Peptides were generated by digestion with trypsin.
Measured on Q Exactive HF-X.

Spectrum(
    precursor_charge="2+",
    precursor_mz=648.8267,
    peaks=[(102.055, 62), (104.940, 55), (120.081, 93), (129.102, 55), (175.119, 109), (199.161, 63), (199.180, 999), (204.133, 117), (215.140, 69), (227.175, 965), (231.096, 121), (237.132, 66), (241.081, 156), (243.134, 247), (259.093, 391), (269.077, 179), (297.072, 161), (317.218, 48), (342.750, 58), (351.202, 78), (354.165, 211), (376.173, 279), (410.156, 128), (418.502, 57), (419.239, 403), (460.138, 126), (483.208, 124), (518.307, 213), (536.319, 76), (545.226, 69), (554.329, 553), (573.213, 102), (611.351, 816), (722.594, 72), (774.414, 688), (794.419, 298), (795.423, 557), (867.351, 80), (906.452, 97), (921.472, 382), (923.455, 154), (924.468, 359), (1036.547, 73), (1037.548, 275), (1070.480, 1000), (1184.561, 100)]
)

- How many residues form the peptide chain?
  Number of residues: 12.

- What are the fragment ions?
  204.133 y2 +GK, 554.329 y6, 611.351 y7 +G, 774.414 y8 +Y, 1070.480 y10 +C(mmts)F, 227.175 b2 +IL, 376.173 b3 +C(mmts), 129.102 y1-18, 199.180 a2, 269.077 internal C(mmts)F-28, 297.072 internal C(mmts)F, 351.202 internal PPGV, 410.156 internal LC(mmts)F, 460.138 internal C(mmts)FY, 120.081 F immonium

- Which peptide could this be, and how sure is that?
  ILC(mmts)FYGPPGVGK (confident, 99%)

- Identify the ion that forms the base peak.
  m/z 1070.480 corresponds to y10, i.e. the last 10 residues (CFYGPPGVGK), charge 1+.

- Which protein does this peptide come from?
  Lon protease homolog, mitochondrial (LONP1, P36776), residues 518 to 529.

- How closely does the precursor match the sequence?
  Referenced to the computed m/z of 648.8276, the error is -1.4 ppm.

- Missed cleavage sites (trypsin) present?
  Missed sites: 0.